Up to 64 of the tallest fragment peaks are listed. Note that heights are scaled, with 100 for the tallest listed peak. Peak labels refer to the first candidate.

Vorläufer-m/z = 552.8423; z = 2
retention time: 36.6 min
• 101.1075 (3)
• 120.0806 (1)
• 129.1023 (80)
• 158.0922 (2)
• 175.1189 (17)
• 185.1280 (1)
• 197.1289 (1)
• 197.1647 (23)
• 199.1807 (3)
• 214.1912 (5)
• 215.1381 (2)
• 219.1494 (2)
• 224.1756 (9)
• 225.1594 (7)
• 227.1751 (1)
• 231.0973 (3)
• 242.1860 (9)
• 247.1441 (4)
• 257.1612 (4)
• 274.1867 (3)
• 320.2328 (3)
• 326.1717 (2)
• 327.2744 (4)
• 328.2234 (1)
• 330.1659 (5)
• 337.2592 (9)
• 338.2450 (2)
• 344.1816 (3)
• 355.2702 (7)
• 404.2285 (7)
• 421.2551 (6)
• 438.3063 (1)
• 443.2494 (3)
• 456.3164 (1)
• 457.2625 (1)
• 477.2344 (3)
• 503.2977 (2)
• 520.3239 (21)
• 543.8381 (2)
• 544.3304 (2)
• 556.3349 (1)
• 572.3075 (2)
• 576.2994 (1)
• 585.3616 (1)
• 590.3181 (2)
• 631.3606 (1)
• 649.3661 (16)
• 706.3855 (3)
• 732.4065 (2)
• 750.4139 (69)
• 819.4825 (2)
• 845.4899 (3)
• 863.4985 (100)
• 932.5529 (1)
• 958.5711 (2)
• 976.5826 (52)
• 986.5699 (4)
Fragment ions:
ion	m/z
a1	101.1075
imm F	120.0806
y1-17	158.0922
y1	175.1189
int IT-18	197.1289
int LI-28	199.1807
a2	214.1912
int IT	215.1381
int VF-28	219.1494
b2-18	224.1756
b2-17	225.1594
int LI	227.1751
int TE	231.0973
b2	242.1860
int VF	247.1441
y2-17	257.1612
y2	274.1867
int ITE-18	326.1717
a3	327.2744
int LIT	328.2234
int TEV	330.1659
b3-18	337.2592
b3-17	338.2450
int ITE	344.1816
b3	355.2702
y3-17	404.2285
y3	421.2551
b4-18	438.3063
int ITEV	443.2494
b4	456.3164
int LITE	457.2625
int TEVF	477.2344
y4-17	503.2977
y4	520.3239
precursor-18^2+	543.8381
precursor-17^2+	544.3304
b5	585.3616
y5-18	631.3606
y5	649.3661
y6-18	732.4065
y6	750.4139
y7-18	845.4899
y7	863.4985
y8-18	958.5711
y8	976.5826
Match: KLITEVFVR - 0.99
Modified residues: none
Chemical formula: C52H89N13O13
Calculated mass: 1103.6703 Da
Precursor mass error: -0.2 ppm
Intensity explained: 77%
Order not shown by the fragments: none

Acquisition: Conditions of this sample: run type: standard. Fragmentation type: HCD. Source: synthetic peptides.